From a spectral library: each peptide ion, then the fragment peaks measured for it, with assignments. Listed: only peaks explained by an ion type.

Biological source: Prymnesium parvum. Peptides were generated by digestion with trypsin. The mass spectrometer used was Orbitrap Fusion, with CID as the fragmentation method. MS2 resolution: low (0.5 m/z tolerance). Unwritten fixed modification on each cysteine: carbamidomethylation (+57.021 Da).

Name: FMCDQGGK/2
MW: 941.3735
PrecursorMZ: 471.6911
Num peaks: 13
204.18 6 y2
251.13 49 a2
279.10 25 b2
372.19 3 y4-17
439.18 6 b3
462.70 17 p-18(2+)
504.31 10 y5
505.25 2 y5 isotope
554.19 7 b4
555.15 3 b4 isotope
664.29 100 y6
665.26 30 y6 isotope
795.32 8 y7
Conf.: firm, 99%

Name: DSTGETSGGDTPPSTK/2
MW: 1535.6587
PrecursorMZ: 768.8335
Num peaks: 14
317.32 6 y3-18
490.37 15 b5
511.18 8 y5-18
529.20 100 y5
573.13 17 b6-18
660.33 14 b7-18
667.87 7 y14(2+)
745.66 6 y7
759.78 58 p-18(2+)
859.35 21 y9
946.50 29 y10
990.47 16 b11-18
1008.40 50 b11
1047.56 22 y11
Conf.: firm, 99%

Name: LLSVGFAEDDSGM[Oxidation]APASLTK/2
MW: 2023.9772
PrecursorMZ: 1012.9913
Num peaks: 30
448.22 24 y4
470.31 13 b5
599.22 20 b6-18 or y6-17
616.33 100 y6
687.31 54 y7
806.85 14 y16(2+)
834.51 15 y8
856.42 16 y17(2+)
891.42 60 y9
899.83 38 y18(2+)
978.44 38 y10
979.56 13 y10 isotope
1004.30 20 p-18(2+)
1047.51 22 b10
1093.42 20 y11
1094.57 17 y11 isotope
1208.62 36 y12
1209.60 22 y12 isotope
1320.47 16 b13-18 or y13-17
1337.61 66 y13
1391.59 28 b14-18 or y14-17
1408.38 54 y14
1409.68 83 b14
1410.58 25 b14 isotope
1555.65 28 y15
1556.66 23 y15 isotope
1577.76 23 b16
1612.68 44 y16
1613.63 50 y16 isotope
1664.70 13 b17
Conf.: firm, 99%

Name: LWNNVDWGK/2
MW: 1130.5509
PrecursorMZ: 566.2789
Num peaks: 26
186.10 4 y2-18
187.12 7 y2-17
204.14 10 y2
272.20 23 a2
300.25 49 b2
390.24 28 y3
391.20 5 y3 isotope
414.17 8 b3
505.17 31 y4
506.20 7 y4 isotope
509.77 8 y8(2+)
528.23 8 b4
557.75 36 p-18(2+)
604.40 8 y5
610.31 8 b5-17
627.32 11 b5
718.35 19 y6
719.35 5 y6 isotope
742.35 17 b6
743.29 6 b6 isotope
815.34 5 y7-17
832.43 100 y7
833.44 42 y7 isotope
928.37 5 b7
1018.53 5 y8
1019.44 4 y8 isotope
Conf.: firm, 99%